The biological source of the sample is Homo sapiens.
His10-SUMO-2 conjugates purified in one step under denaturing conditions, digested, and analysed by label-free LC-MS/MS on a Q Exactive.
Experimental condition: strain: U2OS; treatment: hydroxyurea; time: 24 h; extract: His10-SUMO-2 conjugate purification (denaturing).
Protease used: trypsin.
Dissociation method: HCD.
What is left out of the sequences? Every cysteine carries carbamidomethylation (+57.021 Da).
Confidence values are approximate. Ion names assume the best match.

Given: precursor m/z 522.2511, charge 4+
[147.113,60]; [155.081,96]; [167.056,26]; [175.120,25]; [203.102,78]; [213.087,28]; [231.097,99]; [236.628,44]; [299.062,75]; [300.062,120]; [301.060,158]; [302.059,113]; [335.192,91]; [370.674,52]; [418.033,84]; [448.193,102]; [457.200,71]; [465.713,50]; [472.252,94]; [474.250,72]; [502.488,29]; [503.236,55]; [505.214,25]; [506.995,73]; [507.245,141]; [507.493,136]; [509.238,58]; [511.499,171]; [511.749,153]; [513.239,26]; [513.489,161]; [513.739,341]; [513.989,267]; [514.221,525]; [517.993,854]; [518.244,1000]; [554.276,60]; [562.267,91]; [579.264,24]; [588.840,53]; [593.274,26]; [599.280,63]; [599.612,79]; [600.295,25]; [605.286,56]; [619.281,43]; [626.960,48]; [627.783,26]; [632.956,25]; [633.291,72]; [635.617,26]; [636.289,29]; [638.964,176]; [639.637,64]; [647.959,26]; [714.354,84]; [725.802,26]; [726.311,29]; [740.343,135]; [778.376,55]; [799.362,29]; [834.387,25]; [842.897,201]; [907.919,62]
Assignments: {"y1": 147.113, "y3": 335.192, "y4": 472.252, "y4++": 236.628, "y6": 714.354, "y13++": 778.376, "y14++": 842.897, "y14+++": 562.267, "y15+++": 605.286, "y16+++": 638.964, "y14-NH3++": 834.387, "b6-NH3": 799.362, "b10-NH3++": 627.783, "p-NH3++++": 517.993, "p-NH3++++ isotope": 518.244}
Best hit: (+43.01)-KTEEERPQETTNQHSTK
Confidence: 0.99
Share of listed intensity explained: 40%; Taxon: Homo sapiens; Precursor neutral mass: 2084.975 Da; Order not fixed by the main ion series: E5-T11, N12-Q13, S15-T16